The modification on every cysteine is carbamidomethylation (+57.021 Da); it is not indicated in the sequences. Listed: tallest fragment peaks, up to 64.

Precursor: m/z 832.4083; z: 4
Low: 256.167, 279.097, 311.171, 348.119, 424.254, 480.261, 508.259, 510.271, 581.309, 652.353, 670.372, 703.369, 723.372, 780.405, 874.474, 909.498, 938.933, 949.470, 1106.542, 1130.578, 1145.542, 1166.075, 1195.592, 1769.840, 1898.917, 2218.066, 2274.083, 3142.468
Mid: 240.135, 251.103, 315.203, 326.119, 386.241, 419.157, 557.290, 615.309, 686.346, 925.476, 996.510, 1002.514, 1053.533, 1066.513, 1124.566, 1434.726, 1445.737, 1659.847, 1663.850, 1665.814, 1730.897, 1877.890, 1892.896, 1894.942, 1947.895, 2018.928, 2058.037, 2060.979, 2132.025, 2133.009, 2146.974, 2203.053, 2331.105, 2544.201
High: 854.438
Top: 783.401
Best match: not identified

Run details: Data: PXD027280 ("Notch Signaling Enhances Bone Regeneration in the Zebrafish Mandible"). Taxon: Danio rerio. Peptides were produced with trypsin as the protease. Spectrometer: Q Exactive HF. Charge deconvolution was applied to those fragments whose charge was readable.